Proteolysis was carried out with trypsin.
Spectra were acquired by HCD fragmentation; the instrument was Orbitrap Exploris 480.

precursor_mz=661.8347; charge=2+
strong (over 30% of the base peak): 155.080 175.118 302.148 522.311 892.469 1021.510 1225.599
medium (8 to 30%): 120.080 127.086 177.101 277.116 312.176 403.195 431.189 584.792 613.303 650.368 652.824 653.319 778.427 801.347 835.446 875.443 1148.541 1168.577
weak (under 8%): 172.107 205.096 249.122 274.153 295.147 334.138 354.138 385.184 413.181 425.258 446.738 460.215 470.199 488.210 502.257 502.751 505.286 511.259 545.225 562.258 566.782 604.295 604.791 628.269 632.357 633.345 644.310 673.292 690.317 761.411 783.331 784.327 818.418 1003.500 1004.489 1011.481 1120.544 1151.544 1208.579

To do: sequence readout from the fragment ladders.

Precursor m/z 661.8347, charge 2+, neutral mass 1321.655 Da.

From a start of water plus a proton (19.018), the y ions read from the C-terminal end:
y1 175.118: +156.100 = R
y2 312.176: +137.058 = H
y3 425.258: +113.082 = L/I
y4 522.311: +97.053 = P
y5 650.368: +128.057 = Q
y6 778.427: +128.059 = Q
y7 835.446: +57.019 = G
y8 892.469: +57.023 = G
y9 1021.510: +129.041 = E
y10 1168.577: +147.067 = F
y11 1225.599: +57.022 = G
From the last y ion up to MH+: 97.06 = P

b ions read from the N-terminal end; the starting point is a proton (1.007):
b2 155.080: +154.073 = a gap (could be G + P, in either order)
b3 302.148: +147.068 = F
b4 431.189: +129.041 = E
b5 488.210: +57.021 = G
b7 673.292: +185.082 = a gap (could be A + N, or G + Q, in either order)
b8 801.347: +128.055 = Q
b10 1011.481: +210.134 = a gap (could be L/I + P, in either order)
b11 1148.541: +137.060 = H
Last b ion to whole peptide (MH+, less water): 156.11 = R

Matched peptide: PGFEGGQQPLHR. Calculated mass: 1321.653 Da. Telling L from I takes more than these masses.

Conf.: very high
Fragment ions: y8 = 892.47, y4 = 522.31, b2 = 155.08, y9 = 1021.51, y11 = 1225.60, y1 = 175.12, b3 = 302.15, b4 = 431.19, imm F = 120.08, y7 = 835.45, y10 = 1168.58, y11²⁺ = 613.30, p-NH3²⁺ = 653.32, y5 = 650.37, y10²⁺ = 584.79, y2 = 312.18, b8 = 801.35, p-H2O²⁺ = 652.82, a4 = 403.20, b11 = 1148.54, y6 = 778.43, int GF-CO = 177.10, a2 = 127.09, int FE = 277.12, y8-NH3 = 875.44, b7 = 673.29, y8²⁺ = 446.74, y9²⁺ = 511.26, int GF = 205.10, int GFE = 334.14, a3 = 274.15, y9-NH3 = 1004.49, y3 = 425.26, y9-H2O = 1003.50, int FE-CO = 249.12, y5-NH3 = 633.35, y11-NH3 = 1208.58, b10 = 1011.48, y4-NH3 = 505.29, b8-NH3 = 784.33, b5 = 488.21, a11 = 1120.54, y11-NH3²⁺ = 604.79, y9-H2O²⁺ = 502.26, y11-H2O²⁺ = 604.30, b8-H2O = 783.33, b4-H2O = 413.18, y2-NH3 = 295.15, y7-NH3 = 818.42, a5 = 460.22, y10-NH3 = 1151.54, b5-H2O = 470.20